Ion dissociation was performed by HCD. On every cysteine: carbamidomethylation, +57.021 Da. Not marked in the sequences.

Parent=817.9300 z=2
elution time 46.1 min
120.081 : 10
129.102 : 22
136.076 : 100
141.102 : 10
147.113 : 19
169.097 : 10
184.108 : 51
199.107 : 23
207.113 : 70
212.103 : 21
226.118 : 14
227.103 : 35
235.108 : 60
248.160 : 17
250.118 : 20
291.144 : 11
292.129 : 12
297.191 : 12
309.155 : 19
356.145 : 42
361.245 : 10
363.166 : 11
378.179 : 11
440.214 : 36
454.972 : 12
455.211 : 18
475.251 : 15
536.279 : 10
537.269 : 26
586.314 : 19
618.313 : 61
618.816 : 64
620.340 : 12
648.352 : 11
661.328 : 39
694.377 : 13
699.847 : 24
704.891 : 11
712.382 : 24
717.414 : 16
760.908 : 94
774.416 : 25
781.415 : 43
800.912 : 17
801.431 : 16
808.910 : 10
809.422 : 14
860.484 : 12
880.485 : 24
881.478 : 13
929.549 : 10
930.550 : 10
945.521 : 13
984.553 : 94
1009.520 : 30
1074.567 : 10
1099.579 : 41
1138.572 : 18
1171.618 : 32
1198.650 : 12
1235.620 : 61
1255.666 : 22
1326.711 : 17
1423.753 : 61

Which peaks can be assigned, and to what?
  147.113 y1
  475.251 y4
  661.328 y5
  774.416 y6
  984.553 y8
  1099.579 y9
  1198.650 y10
  1255.666 y11
  1326.711 y12
  1423.753 y13
  712.382 y13++
  760.908 y14++
  212.103 b2
  309.155 b3
  536.279 b6
  129.102 y1-H2O
  291.144 b3-H2O
  292.129 b3-NH3
  363.166 b4-NH3
  184.108 a2
  809.422 prec-NH3++
  226.118 int. PAG
  440.214 int. PAGVD
  537.269 int. PPAGVD

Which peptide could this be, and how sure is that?
NPPAGVDPIIWEQAK [very strong, 99%]

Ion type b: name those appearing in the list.
b2, b3 and b6.

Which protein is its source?
Nucleoporin p54 (NUP54, Q7Z3B4), residues 299 to 313.